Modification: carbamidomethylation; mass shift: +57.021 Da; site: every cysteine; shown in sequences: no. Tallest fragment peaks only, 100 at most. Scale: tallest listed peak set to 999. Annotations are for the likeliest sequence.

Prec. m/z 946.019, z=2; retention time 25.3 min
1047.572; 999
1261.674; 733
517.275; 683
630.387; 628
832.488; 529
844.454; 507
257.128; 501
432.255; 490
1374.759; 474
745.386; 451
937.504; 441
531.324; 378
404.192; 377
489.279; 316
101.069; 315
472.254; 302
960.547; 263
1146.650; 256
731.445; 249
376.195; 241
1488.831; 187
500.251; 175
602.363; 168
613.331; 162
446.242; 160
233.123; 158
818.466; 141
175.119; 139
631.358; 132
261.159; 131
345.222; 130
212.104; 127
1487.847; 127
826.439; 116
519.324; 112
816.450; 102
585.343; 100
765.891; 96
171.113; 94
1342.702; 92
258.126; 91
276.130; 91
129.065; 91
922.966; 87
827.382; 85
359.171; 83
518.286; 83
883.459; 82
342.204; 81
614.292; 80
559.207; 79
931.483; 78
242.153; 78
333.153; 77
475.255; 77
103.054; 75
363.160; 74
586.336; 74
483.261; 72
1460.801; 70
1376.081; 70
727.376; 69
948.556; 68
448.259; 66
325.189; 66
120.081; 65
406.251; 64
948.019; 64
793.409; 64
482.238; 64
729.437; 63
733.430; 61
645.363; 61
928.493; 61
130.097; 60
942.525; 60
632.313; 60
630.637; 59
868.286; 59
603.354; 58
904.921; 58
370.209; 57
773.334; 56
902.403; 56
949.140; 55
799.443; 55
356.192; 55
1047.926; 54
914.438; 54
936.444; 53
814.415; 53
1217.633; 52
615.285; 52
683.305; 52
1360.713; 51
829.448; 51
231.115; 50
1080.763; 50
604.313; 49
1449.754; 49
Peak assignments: 101.069 a2+, 120.081 immonium F, 129.065 b2+, 171.113 int(GI), 175.119 y1+, 257.128 b3+, 261.159 int(FL), 333.153 int(GQF), 342.204 int(LLD), 345.222 y3+, 376.195 a4+, 404.192 b4+, 432.255 y4+, 446.242 int(GQFL), 489.279 a5+, 500.251 b5-NH3+, 517.275 b5+, 531.324 y5+, 613.331 b6-NH3+, 630.387 y6+, 727.376 b7-H2O+, 731.445 y7+, 745.386 b7+, 826.439 b8-H2O+, 832.488 y8+, 844.454 b8+, 931.483 b9+, 937.504 prec-NH3++, 942.525 y9-H2O+, 960.547 y9+, 1047.572 y10+, 1146.650 y11+, 1261.674 y12+, 1342.702 b13-H2O+, 1360.713 b13+, 1374.759 y13+, 1487.847 y14+
Best match: AGQFLLDVSQTTVVSGIR, probability 99%
Modifications: none
Theoretical neutral mass: 1890.0211 Da
Share of listed intensity explained: 68%
Cleavages seen: 15 of 17
Neutral mass: 1890.023 Da
Residues whose order the peaks leave open: A1-G2, G16-I17

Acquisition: Cleaved with trypsin. Fragmentation was done with CID.